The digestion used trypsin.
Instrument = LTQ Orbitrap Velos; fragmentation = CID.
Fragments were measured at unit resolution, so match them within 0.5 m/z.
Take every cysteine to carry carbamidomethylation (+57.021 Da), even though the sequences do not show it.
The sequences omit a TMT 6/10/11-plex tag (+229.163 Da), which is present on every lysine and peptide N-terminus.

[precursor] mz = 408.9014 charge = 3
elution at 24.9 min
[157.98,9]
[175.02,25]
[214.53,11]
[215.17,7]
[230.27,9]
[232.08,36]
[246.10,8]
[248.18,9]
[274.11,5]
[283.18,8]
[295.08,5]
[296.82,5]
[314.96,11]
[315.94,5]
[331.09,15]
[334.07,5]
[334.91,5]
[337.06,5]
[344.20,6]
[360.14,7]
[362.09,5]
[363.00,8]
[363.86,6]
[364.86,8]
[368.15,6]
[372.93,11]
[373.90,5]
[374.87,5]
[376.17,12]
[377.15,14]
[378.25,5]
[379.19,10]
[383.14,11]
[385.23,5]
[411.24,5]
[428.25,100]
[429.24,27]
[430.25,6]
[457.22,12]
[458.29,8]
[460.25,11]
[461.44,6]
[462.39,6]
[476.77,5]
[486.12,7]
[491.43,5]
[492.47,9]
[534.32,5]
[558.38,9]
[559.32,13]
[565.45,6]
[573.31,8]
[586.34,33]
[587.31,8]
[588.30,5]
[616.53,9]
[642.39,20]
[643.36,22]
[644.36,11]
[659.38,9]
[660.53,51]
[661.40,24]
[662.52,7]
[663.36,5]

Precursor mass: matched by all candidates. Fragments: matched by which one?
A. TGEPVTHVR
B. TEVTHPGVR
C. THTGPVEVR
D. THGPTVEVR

B = TEVTHPGVR. For the b and y ions, the match counts are 4 for A, 12 for B, 6 for C and 6 for D.

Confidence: 99%
Peak assignments: [(175.02, "y(1)"), (214.53, "y(4)(2+)"), (283.18, "y(5)(2+)"), (331.09, "y(3) or b(1)"), (383.14, "y(7)(2+)"), (428.25, "y(4)"), (429.24, "y(4) 13C"), (460.25, "b(2)"), (559.32, "b(3)"), (565.45, "y(5)"), (660.53, "b(4)"), (661.40, "b(4) 13C")]